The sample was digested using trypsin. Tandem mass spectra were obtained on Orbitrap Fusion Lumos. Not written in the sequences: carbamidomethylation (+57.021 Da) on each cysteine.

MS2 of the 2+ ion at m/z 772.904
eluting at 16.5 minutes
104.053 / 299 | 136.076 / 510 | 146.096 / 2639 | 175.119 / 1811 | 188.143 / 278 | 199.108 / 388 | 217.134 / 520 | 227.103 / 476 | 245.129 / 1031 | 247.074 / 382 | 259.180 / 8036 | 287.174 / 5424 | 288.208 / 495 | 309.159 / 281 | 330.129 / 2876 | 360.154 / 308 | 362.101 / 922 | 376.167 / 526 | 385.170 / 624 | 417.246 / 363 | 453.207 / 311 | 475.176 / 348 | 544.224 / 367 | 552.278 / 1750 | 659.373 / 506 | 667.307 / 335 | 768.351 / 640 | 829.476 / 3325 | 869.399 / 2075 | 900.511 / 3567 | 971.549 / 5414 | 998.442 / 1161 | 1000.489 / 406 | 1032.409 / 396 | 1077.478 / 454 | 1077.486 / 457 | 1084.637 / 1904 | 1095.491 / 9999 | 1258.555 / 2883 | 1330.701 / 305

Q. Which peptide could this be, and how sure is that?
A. VDDMLAAGLLEELR, 99%

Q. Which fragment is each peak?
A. 104.053: Imm-M | 175.119: y1 | 330.129: b3 | 362.101: internal-DDM | 417.246: y3 | 659.373: y5 | 829.476: y7 | 900.511: y8 | 971.549: y9 | 1084.637: y10 | 1330.701: y12

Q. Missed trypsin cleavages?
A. No, none.

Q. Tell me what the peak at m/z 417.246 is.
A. m/z: 417.246 | Ion: y3 | Description: the last 3 residues (ELR), charge 1+

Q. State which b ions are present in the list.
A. b3.

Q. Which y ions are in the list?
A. y1, y3, y5, y7, y8, y9, y10 and y12.